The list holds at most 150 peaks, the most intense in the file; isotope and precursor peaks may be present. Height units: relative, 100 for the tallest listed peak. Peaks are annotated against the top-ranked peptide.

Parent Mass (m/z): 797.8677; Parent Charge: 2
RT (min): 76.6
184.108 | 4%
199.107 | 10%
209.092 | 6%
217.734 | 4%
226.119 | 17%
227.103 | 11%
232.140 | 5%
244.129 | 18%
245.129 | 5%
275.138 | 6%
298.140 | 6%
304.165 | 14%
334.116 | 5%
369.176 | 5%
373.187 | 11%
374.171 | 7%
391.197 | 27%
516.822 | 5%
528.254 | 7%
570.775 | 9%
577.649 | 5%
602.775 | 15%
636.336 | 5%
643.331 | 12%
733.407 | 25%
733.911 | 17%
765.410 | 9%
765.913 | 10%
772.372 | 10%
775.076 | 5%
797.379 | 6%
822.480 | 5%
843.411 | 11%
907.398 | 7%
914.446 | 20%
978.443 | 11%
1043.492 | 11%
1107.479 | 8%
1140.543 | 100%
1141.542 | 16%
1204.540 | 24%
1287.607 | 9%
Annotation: 226.119 -> b(2)-H2O | 227.103 -> b(2)-NH3 | 244.129 -> b(2) | 298.140 -> internal PEA | 369.176 -> internal PEAA | 373.187 -> b(3)-H2O | 374.171 -> b(3)-NH3 | 391.197 -> b(3) | 570.775 -> y(10)-CH4SO^2+ | 602.775 -> y(10)^2+ | 643.331 -> y(5)-CH4SO | 772.372 -> y(6)-CH4SO | 843.411 -> y(7)-CH4SO | 907.398 -> y(7) | 914.446 -> y(8)-CH4SO | 978.443 -> y(8) | 1043.492 -> y(9)-CH4SO | 1107.479 -> y(9) | 1140.543 -> y(10)-CH4SO | 1141.542 -> y(10)-CH4SO M+1 | 1204.540 -> y(10) | 1287.607 -> y(11)-CH4SO
Possible sequences: {"DKFPEAAEFHTM(ox)R": 0.90}
Modifications: oxidation on M12
Molecular formula: C70H103N19O22S
Calculated monoisotopic mass: 1593.7246 Da
Error: -2.3 ppm
Intensity explained: 70%
Bonds covered: 5 of 12
Protein: Sulfite reductase, dissimilatory-type, alpha subunit (dsrA-1, Q8K5E9)
Protein positions: 100-112
Organism: Chlorobaculum tepidum

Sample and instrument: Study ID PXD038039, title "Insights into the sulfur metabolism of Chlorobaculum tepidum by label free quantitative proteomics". The sample was prepared from Chlorobaculum tepidum TLS. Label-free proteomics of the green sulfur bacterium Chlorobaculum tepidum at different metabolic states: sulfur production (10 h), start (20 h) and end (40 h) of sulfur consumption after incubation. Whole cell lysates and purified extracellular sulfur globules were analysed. Sample conditions: material: whole cell lysate; time: 20 hours post incubation. The peptides come from proteins digested with trypsin. Fragmentation type: HCD.